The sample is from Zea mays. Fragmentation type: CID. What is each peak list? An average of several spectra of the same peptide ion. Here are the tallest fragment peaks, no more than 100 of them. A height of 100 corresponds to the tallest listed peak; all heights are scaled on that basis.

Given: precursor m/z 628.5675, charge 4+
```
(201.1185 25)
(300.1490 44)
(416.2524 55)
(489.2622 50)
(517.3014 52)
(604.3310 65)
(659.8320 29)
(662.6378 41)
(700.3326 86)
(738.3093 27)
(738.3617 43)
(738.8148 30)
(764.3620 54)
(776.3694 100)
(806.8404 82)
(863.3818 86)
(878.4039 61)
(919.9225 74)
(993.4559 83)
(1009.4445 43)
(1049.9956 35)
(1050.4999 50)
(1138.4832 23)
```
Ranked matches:
#1 ALDILFILHAEHEMNC(cam)STAAVR | very strong
Modifications: carbamidomethylation on C16 | Theoretical neutral mass: 2510.2410 Da | Matched intensity: 92% | Bond coverage: 15 of 21 | Order not shown by the fragments: A1-L2, A10-H12, A19-R22
Explained peaks:
- b3, 300.1490
- y4, 416.2524
- internal DILF, 489.2622
- y5, 517.3014
- y6, 604.3310
- y17+++, 662.6378
- y18+++, 700.3326
- y13++, 738.3093
- y13++ iso1, 738.8148
- y7, 764.3620
- y20+++, 776.3694
- y14++, 806.8404
- y15++, 863.3818
- y8, 878.4039
- y16++, 919.9225
- y17++, 993.4559
- y9, 1009.4445
- y18++, 1049.9956
- y18++ iso1, 1050.4999
- y10, 1138.4832